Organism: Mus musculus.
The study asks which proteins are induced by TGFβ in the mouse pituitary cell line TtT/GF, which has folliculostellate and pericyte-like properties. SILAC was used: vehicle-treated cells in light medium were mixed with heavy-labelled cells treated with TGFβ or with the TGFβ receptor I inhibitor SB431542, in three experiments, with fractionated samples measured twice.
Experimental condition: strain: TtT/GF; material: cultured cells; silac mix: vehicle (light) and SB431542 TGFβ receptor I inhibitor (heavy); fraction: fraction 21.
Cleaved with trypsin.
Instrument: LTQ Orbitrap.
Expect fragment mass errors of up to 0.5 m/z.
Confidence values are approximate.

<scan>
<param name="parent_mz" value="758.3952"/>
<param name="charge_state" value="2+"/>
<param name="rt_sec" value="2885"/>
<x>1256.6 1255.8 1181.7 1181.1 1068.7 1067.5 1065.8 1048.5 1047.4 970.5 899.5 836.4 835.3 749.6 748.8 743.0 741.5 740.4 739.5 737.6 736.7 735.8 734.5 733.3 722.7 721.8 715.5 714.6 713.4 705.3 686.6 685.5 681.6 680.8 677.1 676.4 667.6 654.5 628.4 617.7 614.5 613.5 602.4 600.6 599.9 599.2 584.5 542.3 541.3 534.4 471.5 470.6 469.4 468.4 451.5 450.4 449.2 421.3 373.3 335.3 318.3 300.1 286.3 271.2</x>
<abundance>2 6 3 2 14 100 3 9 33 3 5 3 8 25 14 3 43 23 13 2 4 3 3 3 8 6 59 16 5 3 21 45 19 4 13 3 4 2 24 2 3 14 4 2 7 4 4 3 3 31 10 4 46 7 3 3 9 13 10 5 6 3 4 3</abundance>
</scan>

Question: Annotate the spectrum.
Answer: b3-H2O 300.1, y3 335.3, a4 421.3, b4 449.2, y4 469.4, y10^2+ 534.4, y5 584.5, b6-H2O 599.2, y11^2+ 599.9, y12^2+ 628.4, y13^2+ 677.1, y6 681.6, y7-H2O 734.5, parent-H2O^2+ 749.6, b8 835.3, b8 13C 836.4, y8 899.5, y9 970.5, b10 1047.4, b10 13C 1048.5, y10 1067.5, y10 13C 1068.7, y12 1255.8, y12 13C 1256.6

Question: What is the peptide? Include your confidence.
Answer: YPGMPAFAPDK[+6.0201]PGR[+6.0201] (99%)

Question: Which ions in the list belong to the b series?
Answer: b4, b8 and b10.

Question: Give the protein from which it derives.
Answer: Serum paraoxonase/lactonase 3 (Pon3, Q62087), residues 71 to 84.